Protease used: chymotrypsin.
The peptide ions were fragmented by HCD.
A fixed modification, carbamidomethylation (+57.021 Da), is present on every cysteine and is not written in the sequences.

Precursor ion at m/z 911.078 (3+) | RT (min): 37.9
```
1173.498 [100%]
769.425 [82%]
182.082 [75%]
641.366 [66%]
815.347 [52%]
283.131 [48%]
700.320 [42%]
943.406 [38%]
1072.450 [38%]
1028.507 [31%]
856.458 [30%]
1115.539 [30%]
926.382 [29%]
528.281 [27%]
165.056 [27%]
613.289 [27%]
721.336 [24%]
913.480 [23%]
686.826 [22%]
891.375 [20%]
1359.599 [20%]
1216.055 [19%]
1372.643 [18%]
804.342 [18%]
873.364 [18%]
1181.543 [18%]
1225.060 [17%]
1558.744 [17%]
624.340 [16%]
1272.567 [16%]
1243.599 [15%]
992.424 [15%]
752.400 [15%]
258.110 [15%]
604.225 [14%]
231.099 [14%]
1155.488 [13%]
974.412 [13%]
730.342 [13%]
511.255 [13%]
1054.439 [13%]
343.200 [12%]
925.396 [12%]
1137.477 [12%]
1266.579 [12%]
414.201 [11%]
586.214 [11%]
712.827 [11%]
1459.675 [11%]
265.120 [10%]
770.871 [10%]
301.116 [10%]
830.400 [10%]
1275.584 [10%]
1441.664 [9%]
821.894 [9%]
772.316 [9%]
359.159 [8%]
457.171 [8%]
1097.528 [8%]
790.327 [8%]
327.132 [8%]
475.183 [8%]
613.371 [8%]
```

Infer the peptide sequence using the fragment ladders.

The 3+ precursor ion, m/z 911.078, has neutral mass 2730.212 Da.

Take water plus a proton (19.018) as the start and read the y series from the C-terminus:
y1 182.082: +163.064 = Y
y2 283.131: +101.049 = T
y 613.289: +330.158 = a gap that this step does not resolve
y 700.320: +87.031 = S
y 815.347: +115.027 = D
y 943.406: +128.059 = Q
y 1072.450: +129.044 = E
y 1173.498: +101.048 = T
y 1272.567: +99.069 = V
y 1359.599: +87.032 = S
Final y -> MH+: 1371.62 = a gap that this step does not resolve

Reading from the N-terminal end, the b series starts at a proton (1.007):
b 343.200: +342.193 = a gap, perhaps R + W
b 528.281: +185.081 = a gap, perhaps A + N, or G + Q
b 641.366: +113.085 = L/I
b 769.425: +128.059 = Q
b 856.458: +87.033 = S
b 913.480: +57.022 = G
b 1028.507: +115.027 = possibly D
b 1115.539: +87.032 = S
b 1243.599: +128.060 = Q
b 1372.643: +129.044 = E
b 1459.675: +87.032 = S
b 1558.744: +99.069 = V

Sequence with mass gaps: [gap 342.193][gap 185.081]LQSG[gap 115.027]SQESVTEQDS[gap 330.158]TY. Any L could be I.

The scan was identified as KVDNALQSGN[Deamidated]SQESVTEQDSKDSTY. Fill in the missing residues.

342.193 Da is KVD, whose residues add up to 342.190.
185.081 Da is NA, whose residues add up to 185.080.
115.027 Da is N[Deamidated], whose residues add up to 115.027.
330.158 Da is KDS, whose residues add up to 330.154.
Its calculated mass is 2730.210 Da, and the precursor gives 2730.212.

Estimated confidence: 0.99
Fragment annotation: {"182.08": "y1", "231.10": "TE internal", "258.11": "QE internal", "265.12": "y2-18", "283.13": "y2", "301.12": "DNA internal", "343.20": "b3", "359.16": "TEQ internal", "414.20": "DNAL internal", "511.26": "b5-17", "528.28": "b5", "613.29": "y5", "613.37": "a6", "624.34": "b6-17", "641.37": "b6", "686.83": "b13(2+)", "700.32": "y6", "721.34": "b14-18(2+)", "730.34": "b14(2+)", "752.40": "b7-17", "769.43": "b7", "770.87": "b15-18(2+)", "815.35": "y7", "821.89": "b16-17(2+)", "830.40": "b16(2+)", "856.46": "b8", "913.48": "b9", "925.40": "y8-18", "926.38": "y8-17", "943.41": "y8", "1028.51": "b10", "1054.44": "y9-18", "1072.45": "y9", "1097.53": "b11-18", "1115.54": "b11", "1155.49": "y10-18", "1173.50": "y10", "1181.54": "b22(2+)", "1216.06": "b23-18(2+)", "1225.06": "b23(2+)", "1243.60": "b12", "1266.58": "b24-18(2+)", "1272.57": "y11", "1275.58": "b24(2+)", "1359.60": "y12", "1372.64": "b13", "1441.66": "b14-18", "1459.68": "b14", "1558.74": "b15"}